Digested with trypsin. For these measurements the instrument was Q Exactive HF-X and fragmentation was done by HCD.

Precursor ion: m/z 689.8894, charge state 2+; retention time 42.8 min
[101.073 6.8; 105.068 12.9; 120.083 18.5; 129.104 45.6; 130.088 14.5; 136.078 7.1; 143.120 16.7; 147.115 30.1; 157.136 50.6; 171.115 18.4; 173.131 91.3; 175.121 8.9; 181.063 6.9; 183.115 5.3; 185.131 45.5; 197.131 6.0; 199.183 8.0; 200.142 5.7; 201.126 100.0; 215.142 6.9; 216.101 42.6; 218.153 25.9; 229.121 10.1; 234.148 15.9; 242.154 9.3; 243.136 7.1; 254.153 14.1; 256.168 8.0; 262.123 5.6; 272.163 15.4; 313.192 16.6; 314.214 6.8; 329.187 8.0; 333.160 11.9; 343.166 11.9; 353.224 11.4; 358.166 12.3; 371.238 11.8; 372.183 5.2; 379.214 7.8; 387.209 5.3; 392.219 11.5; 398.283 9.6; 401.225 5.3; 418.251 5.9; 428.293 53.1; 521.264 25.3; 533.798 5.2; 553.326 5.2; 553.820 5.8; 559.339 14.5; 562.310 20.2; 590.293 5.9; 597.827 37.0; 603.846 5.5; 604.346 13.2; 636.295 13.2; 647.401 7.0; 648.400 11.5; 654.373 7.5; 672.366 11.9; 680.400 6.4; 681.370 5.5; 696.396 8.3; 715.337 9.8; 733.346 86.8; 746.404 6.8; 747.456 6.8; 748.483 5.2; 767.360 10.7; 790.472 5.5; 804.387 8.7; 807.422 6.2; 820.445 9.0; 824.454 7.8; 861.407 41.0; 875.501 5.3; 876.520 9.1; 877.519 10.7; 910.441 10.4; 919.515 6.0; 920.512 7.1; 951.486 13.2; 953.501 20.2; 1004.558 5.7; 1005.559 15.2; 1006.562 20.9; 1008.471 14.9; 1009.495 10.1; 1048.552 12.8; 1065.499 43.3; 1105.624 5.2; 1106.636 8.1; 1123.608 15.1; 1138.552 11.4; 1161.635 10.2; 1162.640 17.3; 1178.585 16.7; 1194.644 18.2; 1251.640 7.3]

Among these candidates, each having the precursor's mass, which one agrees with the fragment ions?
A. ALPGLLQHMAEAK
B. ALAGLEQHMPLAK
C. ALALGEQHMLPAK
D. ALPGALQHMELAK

Which one? B, ALAGLEQHMPLAK.

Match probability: 0.99
Explained peaks:
101.073: immonium Q
129.104: y1-H2O
130.088: y1-NH3
147.115: y1
157.136: a2
185.131: b2
200.142: y2-H2O
201.126: y2-NH3
218.153: y2
242.154: internal-LAG
256.168: b3
313.192: b4
314.214: y3-NH3
428.293: y4
533.798: y9²⁺
559.339: y5
562.310: y10²⁺
597.827: y11²⁺
654.373: y12²⁺
681.370: p-NH3²⁺
696.396: y6
820.445: b8
824.454: y7
951.486: b9
953.501: y8
1123.608: y10
1161.635: b11
1194.644: y11